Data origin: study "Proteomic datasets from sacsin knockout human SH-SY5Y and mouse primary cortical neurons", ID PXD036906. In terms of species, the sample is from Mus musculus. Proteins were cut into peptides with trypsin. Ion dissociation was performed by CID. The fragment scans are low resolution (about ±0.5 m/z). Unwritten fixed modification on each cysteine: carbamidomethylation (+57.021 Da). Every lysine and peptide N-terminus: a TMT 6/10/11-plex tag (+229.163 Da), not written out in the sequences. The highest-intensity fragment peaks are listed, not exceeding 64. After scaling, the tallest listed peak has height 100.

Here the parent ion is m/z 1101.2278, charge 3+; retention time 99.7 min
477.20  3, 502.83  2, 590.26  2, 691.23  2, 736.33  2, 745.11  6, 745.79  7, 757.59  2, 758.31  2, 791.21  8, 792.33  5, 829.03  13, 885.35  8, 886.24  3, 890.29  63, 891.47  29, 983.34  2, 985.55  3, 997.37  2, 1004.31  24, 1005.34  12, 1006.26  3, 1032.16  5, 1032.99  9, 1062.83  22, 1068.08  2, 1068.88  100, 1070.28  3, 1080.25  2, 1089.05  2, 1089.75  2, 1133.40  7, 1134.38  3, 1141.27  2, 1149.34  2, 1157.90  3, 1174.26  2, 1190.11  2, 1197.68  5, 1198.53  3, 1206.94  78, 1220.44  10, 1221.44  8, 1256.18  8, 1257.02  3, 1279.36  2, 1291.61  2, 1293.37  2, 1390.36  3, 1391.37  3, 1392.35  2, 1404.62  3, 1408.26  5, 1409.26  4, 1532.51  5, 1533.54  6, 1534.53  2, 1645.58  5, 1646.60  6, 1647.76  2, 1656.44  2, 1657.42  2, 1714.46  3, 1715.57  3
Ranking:
- LADYVVPGCQTVLS(ph)PTASEPDTTLTK (90%)
- LADYVVPGCQTVLSPT(ph)ASEPDTTLTK (5%)
The site of the modification is ambiguous.
Chemical formula: C136[13C]8H236N31[15N]2O50PS
Precursor mass error: +0.3 ppm
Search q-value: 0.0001
Protein: HECT domain E3 ubiquitin protein ligase 4 (Hectd4, E9Q2E4)
Residues: 1903-1928
Organism: Mus musculus
Neutral mass: 3300.662 Da
Residues whose order the peaks leave open: L1-V5, P7-Q10, T11-V12, P15-A17, P20-T22, T23-L24, T25-K26
Fragment assignments for the leading candidate: 1068.88 prec-H3PO4+++; 1206.94 y20++ or y21-H3PO4++; 890.29 b6; 891.47 b6 iso1; 1004.31 y7; 829.03 y13++; 1005.34 y7 iso1; 1220.44 y9; 1032.99 b17-NH3++ or b17-H2O++; 791.21 b5; 1221.44 y9 iso1; 885.35 y14++; 1133.40 y8; 1646.60 b13 iso1; 745.11 y12++; 1533.54 b12 iso1; 1645.58 b13; 1532.51 b12; 477.20 y2; 1134.38 y8 iso1; 985.55 y16++; 502.83 y7++; 691.23 y4